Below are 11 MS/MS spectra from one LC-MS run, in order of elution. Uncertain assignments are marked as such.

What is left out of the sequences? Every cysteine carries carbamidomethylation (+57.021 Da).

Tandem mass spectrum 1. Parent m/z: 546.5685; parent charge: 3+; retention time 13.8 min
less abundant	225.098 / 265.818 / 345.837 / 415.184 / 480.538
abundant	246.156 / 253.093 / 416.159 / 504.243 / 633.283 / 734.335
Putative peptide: DHYKDNMTEEEAR
Est. probability: 0.99
Molecular formula: C66H100N20O27S
Backbone bonds with an ion: 6 of 12
Observed mass: 1636.684 Da
Annotated peaks:
ion	m/z
y6	734.34
y5	633.28
b2	253.09
y4	504.24
y2	246.16
b3	416.16
a2	225.10

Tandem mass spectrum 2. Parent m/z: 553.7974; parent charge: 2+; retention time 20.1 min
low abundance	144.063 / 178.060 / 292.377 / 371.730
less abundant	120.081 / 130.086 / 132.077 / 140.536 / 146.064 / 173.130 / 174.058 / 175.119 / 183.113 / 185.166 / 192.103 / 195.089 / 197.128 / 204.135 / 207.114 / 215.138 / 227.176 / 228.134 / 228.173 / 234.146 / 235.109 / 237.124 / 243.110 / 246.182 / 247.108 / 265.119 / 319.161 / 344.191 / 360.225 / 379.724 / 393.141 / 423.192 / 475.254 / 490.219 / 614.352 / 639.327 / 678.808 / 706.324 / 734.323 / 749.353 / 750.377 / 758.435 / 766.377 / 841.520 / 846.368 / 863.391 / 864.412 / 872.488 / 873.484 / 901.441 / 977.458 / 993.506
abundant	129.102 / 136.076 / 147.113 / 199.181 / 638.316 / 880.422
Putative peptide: ILNQYDNVK
Est. probability: 0.99
Molecular formula: C49H79N13O16
Backbone bonds with an ion: 8 of 8
Observed mass: 1105.580 Da
Annotated peaks:
ion	m/z
Imm-Y	136.08
a2	199.18
y1-H2O	129.10
y7	880.42
y1	147.11
y5	638.32
y8	993.51
y1-NH3	130.09
y4	475.25
y6	766.38
b2	227.18
internal-NQ	243.11
y3	360.23
y7-NH3	863.39
y6-NH3	749.35
y2	246.18
internal-YDN	393.14
y2-H2O	228.17
internal-LN	228.13

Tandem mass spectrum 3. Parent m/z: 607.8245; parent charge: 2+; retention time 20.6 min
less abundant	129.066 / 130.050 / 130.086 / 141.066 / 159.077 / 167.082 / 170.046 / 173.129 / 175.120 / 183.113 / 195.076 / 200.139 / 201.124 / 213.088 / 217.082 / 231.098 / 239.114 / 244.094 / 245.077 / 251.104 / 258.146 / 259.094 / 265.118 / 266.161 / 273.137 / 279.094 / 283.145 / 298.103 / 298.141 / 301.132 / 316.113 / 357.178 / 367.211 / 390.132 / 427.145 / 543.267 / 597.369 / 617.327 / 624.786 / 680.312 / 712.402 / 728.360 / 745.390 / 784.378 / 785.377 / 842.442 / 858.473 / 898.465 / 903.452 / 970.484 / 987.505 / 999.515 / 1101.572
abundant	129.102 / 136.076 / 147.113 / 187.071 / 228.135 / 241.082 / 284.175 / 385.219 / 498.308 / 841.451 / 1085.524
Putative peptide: INELQNNLEK
Est. probability: 0.99
Molecular formula: C51H87N15O19
Backbone bonds with an ion: 6 of 9
Observed mass: 1213.634 Da
Annotated peaks:
ion	m/z
y1-H2O	129.10
y1	147.11
y7-NH3	841.45
b2	228.14
y1-NH3	130.09
y8	987.51
y8-NH3	970.48
y9	1101.57
y5	617.33
y6	745.39
y6-NH3	728.36
y7	858.47
b3	357.18
a2	200.14
y2-H2O	258.15
Probably mixed in: EEGEEYDEEDVITHK/3 at m/z 607.93, with b2 259.09, y2 284.18, b3 316.11, y3 385.22, y4 498.31, y6 712.40

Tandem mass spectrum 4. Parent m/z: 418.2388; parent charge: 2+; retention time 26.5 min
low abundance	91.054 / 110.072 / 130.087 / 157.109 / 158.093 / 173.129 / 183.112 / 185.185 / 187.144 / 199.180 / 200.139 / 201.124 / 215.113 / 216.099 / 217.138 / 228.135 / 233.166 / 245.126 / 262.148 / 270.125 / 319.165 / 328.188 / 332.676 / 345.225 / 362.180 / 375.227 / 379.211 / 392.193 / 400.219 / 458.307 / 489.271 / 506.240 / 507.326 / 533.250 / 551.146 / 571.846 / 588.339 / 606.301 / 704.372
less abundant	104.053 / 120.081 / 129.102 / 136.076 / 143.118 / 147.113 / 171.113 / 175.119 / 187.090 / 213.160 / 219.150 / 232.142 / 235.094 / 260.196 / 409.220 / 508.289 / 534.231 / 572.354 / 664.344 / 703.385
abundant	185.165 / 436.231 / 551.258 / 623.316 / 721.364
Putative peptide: IVDVFSR
Est. probability: 0.99
Molecular formula: C38H62N10O11
Backbone bonds with an ion: 5 of 6
Observed mass: 834.463 Da
Annotated peaks:
ion	m/z
y5	623.32
a2	185.17
Imm-F	120.08
y4	508.29
y1	175.12
y3	409.22
b2	213.16
y3-NH3	392.19
y1-NH3	158.09
y2-NH3	245.13
b3	328.19
y6-H2O	704.37
y1-H2O	157.11
y2	262.15

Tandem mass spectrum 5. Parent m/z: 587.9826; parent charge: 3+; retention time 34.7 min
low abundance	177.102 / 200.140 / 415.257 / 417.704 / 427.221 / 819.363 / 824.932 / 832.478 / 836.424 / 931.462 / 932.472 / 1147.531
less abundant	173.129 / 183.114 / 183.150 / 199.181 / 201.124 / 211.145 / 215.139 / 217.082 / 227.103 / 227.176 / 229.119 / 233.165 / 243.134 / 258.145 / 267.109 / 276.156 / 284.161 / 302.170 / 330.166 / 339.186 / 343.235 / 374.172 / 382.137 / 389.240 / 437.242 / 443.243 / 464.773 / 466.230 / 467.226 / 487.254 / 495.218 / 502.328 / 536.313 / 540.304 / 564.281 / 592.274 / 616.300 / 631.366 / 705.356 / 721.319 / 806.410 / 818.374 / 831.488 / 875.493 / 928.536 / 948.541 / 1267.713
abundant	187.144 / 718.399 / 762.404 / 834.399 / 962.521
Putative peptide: IDEHPLEPLSEIIEK
Est. probability: 0.99
Molecular formula: C79H128N18O27
Backbone bonds with an ion: 12 of 14
Observed mass: 1760.926 Da
Annotated peaks:
ion	m/z
y6	718.40
b7	834.40
y8	928.54
y3	389.24
internal-DEH	382.14
y8++	464.77
a3	330.17
b4	495.22
y2	276.16
y7	831.49
b6	705.36
y11	1267.71
a4	467.23
y2-H2O	258.15
y4	502.33
b8++	466.23
a2	201.12
a7	806.41
internal-PLSEI	540.30
b2	229.12
b5	592.27
y5	631.37
a5	564.28
internal-PLEP	437.24
b7++	417.70
internal-EPLS	427.22
y14++	824.93
b8	931.46
Probably mixed in: TISIPEFIEK/2 at m/z 588.83, with b2 215.14, b3 302.17, b4 415.26, y4 536.31, y6 762.40, y7 875.49, y8 962.52

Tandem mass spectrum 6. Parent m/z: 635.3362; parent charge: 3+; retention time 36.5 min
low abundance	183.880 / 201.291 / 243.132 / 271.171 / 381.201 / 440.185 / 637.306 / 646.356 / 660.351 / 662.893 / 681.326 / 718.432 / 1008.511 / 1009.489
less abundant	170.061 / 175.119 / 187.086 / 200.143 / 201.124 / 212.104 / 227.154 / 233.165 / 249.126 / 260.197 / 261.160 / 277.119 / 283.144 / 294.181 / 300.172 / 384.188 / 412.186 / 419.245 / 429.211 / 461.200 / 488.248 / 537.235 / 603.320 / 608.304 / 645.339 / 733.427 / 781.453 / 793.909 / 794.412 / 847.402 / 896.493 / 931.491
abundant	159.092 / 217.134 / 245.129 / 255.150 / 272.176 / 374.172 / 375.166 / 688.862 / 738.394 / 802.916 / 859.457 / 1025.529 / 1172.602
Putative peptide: WLEVGNSGIFRPEMLR
Est. probability: 0.99
Molecular formula: C86H134N24O23S
Backbone bonds with an ion: 9 of 15
Observed mass: 1902.987 Da
Annotated peaks:
ion	m/z
y14++	802.92
a2	272.18
y13++	738.39
y12++	688.86
Imm-W	159.09
y15++	859.46
y14-NH3++	794.41
b2	300.17
y1	175.12
y14-H2O++	793.91
y5	645.34
y7-NH3	931.49
b3	429.21
y10++	603.32
internal-IF	261.16
internal-IF-CO	233.17
y3	419.25
y11++	660.35
b6-H2O	681.33

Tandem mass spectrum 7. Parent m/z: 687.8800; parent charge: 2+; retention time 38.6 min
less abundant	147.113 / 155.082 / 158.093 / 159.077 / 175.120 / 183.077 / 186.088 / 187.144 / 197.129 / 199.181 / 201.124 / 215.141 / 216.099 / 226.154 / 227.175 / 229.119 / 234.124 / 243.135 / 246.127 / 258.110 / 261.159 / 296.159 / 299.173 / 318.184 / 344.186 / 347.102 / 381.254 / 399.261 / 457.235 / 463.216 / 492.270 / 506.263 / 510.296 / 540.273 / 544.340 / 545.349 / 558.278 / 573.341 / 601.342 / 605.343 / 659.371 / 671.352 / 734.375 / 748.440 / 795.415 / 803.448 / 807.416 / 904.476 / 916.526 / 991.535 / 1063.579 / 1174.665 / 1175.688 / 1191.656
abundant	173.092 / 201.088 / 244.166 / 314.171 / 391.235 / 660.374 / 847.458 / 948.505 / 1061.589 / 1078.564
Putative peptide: EALITLEVDFPK
Est. probability: 0.99
Molecular formula: C64H103N13O20
Backbone bonds with an ion: 9 of 11
Observed mass: 1373.745 Da
Annotated peaks:
ion	m/z
y8	948.51
b2	201.09
b3	314.17
y2	244.17
y7	847.46
a2	173.09
y9	1061.59
y3	391.24
b2-H2O	183.08
y6	734.38
internal-LI-CO	199.18
internal-IT	215.14
y1	147.11
internal-IT-CO	187.14
b3-H2O	296.16
internal-EV-CO	201.12
b5-H2O	510.30
y10	1174.67
internal-IT-H2O	197.13
y2-H2O	226.15
internal-LI	227.18
internal-LE	243.14
internal-EV	229.12
internal-ALIT	399.26
y4	506.26

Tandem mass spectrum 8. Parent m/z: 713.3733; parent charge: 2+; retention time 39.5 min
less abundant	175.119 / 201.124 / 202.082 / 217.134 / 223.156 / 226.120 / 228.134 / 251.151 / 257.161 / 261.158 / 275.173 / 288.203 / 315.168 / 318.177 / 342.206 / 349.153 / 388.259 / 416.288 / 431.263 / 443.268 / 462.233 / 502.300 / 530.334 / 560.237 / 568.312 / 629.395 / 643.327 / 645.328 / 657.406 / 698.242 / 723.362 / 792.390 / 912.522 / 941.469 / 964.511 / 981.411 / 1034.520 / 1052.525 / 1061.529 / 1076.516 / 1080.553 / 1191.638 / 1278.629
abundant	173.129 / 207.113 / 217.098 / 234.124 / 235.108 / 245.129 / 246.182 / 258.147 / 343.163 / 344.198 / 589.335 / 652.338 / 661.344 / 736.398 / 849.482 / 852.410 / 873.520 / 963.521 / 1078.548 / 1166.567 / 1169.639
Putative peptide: FSIDNLFSNIQK
Est. probability: 0.99
Molecular formula: C65H100N16O20
Backbone bonds with an ion: 9 of 11
Observed mass: 1424.732 Da
Annotated peaks:
ion	m/z
y6	736.40
y9	1078.55
a2	207.11
b2	235.11
y5	589.34
internal-IDN	343.16
b2-H2O	217.10
y7	849.48
y2-NH3	258.15
y8	963.52
y2	275.17
y3	388.26
y4	502.30
y2-H2O	257.16
internal-NLFS	462.23
internal-FSN	349.15
internal-SNI	315.17
b5-NH3	560.24
y10	1191.64
y9-NH3	1061.53
Probably mixed in: HLLETEELSNVPFVVLGNK/3 at m/z 713.39, with b2 251.15, y2 261.16, y3 318.18, y4 431.26, y5 530.33, y6 629.40, b7 852.41, y8 873.52, b9 1052.53, b10 1166.57

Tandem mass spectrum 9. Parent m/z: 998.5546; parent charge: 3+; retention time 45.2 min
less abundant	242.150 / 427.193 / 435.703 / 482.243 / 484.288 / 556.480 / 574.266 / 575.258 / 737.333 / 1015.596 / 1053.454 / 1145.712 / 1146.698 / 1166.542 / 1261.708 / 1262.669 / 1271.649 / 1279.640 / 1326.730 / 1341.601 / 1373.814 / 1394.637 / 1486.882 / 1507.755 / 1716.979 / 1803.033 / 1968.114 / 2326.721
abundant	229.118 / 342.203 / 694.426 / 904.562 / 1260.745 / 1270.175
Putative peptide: DLILPSQNFYSTQLLDLQPLPIHSIK
Est. probability: 0.90
Molecular formula: C139H221N33O40
Backbone bonds with an ion: 11 of 25
Observed mass: 2992.642 Da
Annotated peaks:
ion	m/z
b2	229.12
b3	342.20
y8	904.56
y6	694.43
y22++	1270.18
y11	1260.75
y9-NH3	1015.60
y10	1145.71
internal-PSQNF	574.27
y4	484.29
y13	1486.88
y16	1803.03
y12	1373.81
b13	1507.76
internal-PSQN	427.19
y23++	1326.73
internal-QL	242.15

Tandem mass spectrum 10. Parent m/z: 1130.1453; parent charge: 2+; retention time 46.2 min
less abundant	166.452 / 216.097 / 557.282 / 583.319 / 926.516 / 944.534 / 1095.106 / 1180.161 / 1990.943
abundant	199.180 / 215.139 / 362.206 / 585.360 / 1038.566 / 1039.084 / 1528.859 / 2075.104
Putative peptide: TLFIGSIFINNINQVPVIEK
Est. probability: 0.60
Observed mass: 2258.276 Da
Annotated peaks:
ion	m/z
y5	585.36
b2	215.14
b3	362.21
y8	926.52

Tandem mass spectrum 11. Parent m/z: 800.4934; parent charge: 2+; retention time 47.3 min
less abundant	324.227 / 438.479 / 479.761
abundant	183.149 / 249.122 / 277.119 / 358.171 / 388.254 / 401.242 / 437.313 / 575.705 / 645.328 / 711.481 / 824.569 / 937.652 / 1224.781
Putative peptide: EFVSSIIIPLLIQK
Est. probability: 0.90
Molecular formula: C77H130N16O20
Backbone bonds with an ion: 6 of 13
Observed mass: 1598.972 Da
Annotated peaks:
ion	m/z
y6	711.48
b2	277.12
y8	937.65
a2	249.12
y7	824.57
internal-IIIP	437.31
y3	388.25
y11	1224.78
internal-SSII	401.24
b3-H2O	358.17
b6-H2O	645.33
internal-IIP	324.23

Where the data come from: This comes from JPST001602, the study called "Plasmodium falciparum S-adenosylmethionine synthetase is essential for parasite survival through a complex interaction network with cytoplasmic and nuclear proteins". Biotin labelling (50 µM); streptavidin bead enrichment; SP3 tryptic digestion; nanoLC on HSS-T3 C18 with a 40-min gradient; Orbitrap Exploris 480 positive-mode DDA Top10; label-free quantification in MaxQuant; three technical replicates. Recorded for this sample: organism: Plasmodium falciparum; strain: NF54; extract: streptavidin pull-down of biotinylated proteins; method: nanoLC-MS/MS Orbitrap Exploris 480 DDA positive mode. The digesting enzyme was trypsin. Fragmentation type: HCD.